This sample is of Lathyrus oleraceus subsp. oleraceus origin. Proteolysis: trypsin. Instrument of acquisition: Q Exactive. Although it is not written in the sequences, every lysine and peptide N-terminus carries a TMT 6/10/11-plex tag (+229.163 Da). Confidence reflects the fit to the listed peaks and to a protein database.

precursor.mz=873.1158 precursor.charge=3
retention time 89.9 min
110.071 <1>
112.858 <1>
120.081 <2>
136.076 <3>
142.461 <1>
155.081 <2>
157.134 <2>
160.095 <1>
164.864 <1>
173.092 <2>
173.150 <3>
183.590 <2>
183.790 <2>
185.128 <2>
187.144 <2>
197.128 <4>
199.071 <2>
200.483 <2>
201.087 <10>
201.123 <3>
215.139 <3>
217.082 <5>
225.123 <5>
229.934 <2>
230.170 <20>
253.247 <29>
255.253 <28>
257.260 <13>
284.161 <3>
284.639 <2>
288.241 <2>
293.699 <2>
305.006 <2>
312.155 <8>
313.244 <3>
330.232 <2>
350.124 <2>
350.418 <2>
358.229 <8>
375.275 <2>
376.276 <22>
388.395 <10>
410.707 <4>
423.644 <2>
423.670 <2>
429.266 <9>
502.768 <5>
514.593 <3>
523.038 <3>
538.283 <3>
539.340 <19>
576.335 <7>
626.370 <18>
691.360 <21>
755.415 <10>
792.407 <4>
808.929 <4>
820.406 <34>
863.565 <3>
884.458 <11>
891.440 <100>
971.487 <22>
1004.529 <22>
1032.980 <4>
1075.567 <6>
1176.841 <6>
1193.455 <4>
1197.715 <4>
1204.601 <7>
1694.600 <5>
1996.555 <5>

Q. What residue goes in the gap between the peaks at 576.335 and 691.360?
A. The observed gap, 115.025, agrees with the residue mass of aspartate (D), 115.027.

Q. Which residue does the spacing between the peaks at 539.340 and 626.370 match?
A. Gap of 87.030 observed, consistent with residue mass 87.032 for serine (S).

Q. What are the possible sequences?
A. QAFDEAIAELDTLSEESYK, probability 0.99

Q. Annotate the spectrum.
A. {"imm(F)": 120.081, "imm(Y)": 136.076, "int. AI-CO": 157.134, "int. EA-CO": 173.092, "int. AI": 185.128, "int. TL-CO": 187.144, "int. TL-H2O": 197.128, "int. DT-H2O": 199.071, "int. EA": 201.087, "int. LS": 201.123, "int. TL": 215.139, "int. DT": 217.082, "intact tag": 230.170, "a1": 330.232, "b1": 358.229, "y1": 376.276, "b2": 429.266, "y2": 539.340, "b3": 576.335, "y3": 626.370, "b4": 691.360, "y4": 755.415, "a5": 792.407, "b5": 820.406, "y5": 884.458, "b6": 891.440, "y6": 971.487, "b7": 1004.529, "b8": 1075.567, "b9": 1204.601}

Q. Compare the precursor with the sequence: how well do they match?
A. The theoretical m/z is 873.1144, which gives an error of +1.7 ppm.